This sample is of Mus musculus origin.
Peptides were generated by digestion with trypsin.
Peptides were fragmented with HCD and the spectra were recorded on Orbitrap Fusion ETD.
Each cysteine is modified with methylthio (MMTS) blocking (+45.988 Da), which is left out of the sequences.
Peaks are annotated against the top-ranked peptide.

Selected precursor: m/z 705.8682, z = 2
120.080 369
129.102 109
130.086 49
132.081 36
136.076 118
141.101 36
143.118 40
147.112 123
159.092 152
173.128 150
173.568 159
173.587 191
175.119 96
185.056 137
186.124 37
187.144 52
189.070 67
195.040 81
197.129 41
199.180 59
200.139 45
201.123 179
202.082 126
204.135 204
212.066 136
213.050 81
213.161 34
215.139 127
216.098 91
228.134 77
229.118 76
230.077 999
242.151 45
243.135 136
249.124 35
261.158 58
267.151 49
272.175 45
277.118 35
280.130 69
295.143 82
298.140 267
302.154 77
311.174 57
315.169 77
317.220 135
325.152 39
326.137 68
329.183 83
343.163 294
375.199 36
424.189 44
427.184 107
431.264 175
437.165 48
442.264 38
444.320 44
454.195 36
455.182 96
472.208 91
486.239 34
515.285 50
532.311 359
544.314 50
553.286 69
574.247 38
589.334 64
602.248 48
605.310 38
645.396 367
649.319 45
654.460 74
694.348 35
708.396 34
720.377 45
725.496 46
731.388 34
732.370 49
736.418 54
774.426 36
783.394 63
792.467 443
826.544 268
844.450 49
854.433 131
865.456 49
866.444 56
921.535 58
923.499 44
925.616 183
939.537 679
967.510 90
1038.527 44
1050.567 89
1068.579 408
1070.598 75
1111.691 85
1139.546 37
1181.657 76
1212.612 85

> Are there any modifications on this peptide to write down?
No, none to report.

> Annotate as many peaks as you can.
147.112 = y1, 204.135 = y2, 317.220 = y3, 431.264 = y4, 532.311 = y5, 645.396 = y6, 792.467 = y7, 939.537 = y8, 1068.579 = y9, 1181.657 = y10, 230.077 = b2, 343.163 = b3, 472.208 = b4, 129.102 = y1-H2O, 130.086 = y1-NH3, 186.124 = y2-H2O, 515.285 = y5-NH3, 921.535 = y8-H2O, 1050.567 = y9-H2O, 212.066 = b2-H2O, 213.050 = b2-NH3, 325.152 = b3-H2O, 326.137 = b3-NH3, 454.195 = b4-H2O, 455.182 = b4-NH3, 602.248 = b5-NH3, 202.082 = a2, 315.169 = a3, 187.144 = int. LT-CO, 197.129 = int. LT-H2O, 200.139 = int. NL-CO, 215.139 = int. LT, 216.098 = int. TN, 228.134 = int. NL, 243.135 = int. LE, 249.124 = int. EF-CO, 267.151 = int. FF-CO, 277.118 = int. EF, 295.143 = int. FF, 311.174 = int. LTN-H2O, 329.183 = int. LTN, 424.189 = int. EFF, 442.264 = int. LTNL, 120.080 = Imm-F

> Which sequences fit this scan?
1) DNLEFFLTNLGK: 99%

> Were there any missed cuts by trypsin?
None.